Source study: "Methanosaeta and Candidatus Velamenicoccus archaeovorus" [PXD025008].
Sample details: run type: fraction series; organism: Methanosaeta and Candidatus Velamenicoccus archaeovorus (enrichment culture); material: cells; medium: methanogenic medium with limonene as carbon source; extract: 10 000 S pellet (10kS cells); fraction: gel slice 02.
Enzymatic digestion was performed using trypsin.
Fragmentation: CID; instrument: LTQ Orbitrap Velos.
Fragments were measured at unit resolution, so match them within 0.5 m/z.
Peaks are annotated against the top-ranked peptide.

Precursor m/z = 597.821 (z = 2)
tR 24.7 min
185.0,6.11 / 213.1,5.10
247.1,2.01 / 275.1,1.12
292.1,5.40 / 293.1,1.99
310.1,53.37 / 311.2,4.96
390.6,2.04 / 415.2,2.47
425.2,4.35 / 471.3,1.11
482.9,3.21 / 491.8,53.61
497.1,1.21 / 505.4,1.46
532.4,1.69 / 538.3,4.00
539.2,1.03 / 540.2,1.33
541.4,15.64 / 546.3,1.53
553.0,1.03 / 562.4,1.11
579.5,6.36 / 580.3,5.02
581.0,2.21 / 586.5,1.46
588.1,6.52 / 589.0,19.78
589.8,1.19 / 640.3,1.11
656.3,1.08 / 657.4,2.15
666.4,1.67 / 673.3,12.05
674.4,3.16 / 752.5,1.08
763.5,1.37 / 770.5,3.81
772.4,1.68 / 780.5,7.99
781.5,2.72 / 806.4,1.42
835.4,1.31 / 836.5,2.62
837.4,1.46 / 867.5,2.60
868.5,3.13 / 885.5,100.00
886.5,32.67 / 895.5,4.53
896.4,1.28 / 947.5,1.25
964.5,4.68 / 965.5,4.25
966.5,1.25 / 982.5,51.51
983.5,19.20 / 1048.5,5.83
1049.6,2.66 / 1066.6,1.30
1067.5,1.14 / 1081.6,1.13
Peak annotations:
y2: 310.1
y3: 425.2
y4: 538.3
y6: 780.5
y6 2+: 390.6
y7: 895.5
y8: 982.5
y8 2+: 491.8
y9 2+: 541.4
b2: 213.1
b4: 415.2
b6: 657.4
b7: 770.5
b8: 885.5
b9: 1048.5
y2-H2O: 292.1
y8-H2O: 964.5
b8-H2O: 867.5
b8-NH3: 868.5
a2: 185.0
prec-H2O 2+: 589.0
y4 iso1: 539.2
y6 iso1: 781.5
b8 iso1: 886.5
y7 iso1: 896.4
y8 iso1: 983.5
b9 iso1: 1049.6
Putative peptide: LVSDNKLDYK 99%
Modified residues: none | Formula: C53H87N13O18 | Intensity explained: 83% | Bonds covered: 8 of 9 | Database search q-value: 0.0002 | Order taken from the database: N5-K6